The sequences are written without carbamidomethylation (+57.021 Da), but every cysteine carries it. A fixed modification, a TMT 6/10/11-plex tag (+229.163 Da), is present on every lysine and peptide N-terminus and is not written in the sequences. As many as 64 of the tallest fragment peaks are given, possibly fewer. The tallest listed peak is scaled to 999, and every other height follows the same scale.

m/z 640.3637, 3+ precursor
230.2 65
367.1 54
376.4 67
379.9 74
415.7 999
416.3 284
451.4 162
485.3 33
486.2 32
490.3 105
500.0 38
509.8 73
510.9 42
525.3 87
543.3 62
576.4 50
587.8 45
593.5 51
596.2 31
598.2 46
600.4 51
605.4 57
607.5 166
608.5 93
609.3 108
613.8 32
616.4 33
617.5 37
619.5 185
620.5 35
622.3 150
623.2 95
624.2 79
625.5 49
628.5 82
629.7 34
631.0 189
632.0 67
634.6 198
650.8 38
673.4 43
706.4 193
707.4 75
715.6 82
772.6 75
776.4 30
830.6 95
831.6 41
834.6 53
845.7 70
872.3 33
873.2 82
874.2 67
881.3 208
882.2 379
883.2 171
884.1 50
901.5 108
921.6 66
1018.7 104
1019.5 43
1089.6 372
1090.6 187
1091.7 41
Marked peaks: 376.4 y1 +K; 490.3 y2 +N; 619.5 y3 +E; 706.4 y4 +S; 834.6 y5 +Q; 921.6 y6 +S; 1018.7 y7 +P; 509.8 y7(2+); 1089.6 y8 +A; 830.6 b3 +KQD; 415.7 b3(2+); 901.5 b4 +A; 451.4 b4(2+); 500.0 b5(2+) +P; 543.3 b6(2+) +S; 607.5 b7(2+) +Q; 772.6 b10(2+) +SEN; 715.6 b2 or b9(2+); 634.6 prec-H2O(3+); 620.5 y3+i; 707.4 y4+i; 831.6 b3+i; 1019.5 y7+i; 1090.6 y8+i
Peptide matches:
  KQDAPSQSENK [99%]
Modifications: only the fixed ones
Precursor error: -1.9 ppm
Bond coverage: 8 of 10
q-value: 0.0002
Organism: Homo sapiens
Measured neutral mass: 1918.069 Da
Order taken from the database: K1-D3

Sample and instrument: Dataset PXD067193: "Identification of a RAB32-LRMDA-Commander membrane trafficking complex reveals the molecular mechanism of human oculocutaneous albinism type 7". Species of origin: Homo sapiens. The sample: material: GFP-trap pulldown from cultured cells; treatment: GFP-trap pull-down; method: TMT 10plex, high-pH fractionated, SPS-MS3, Proteome Discoverer result file. The digestion used trypsin. Fragmentation mode: CID. The fragment scans are low resolution (about ±0.5 m/z).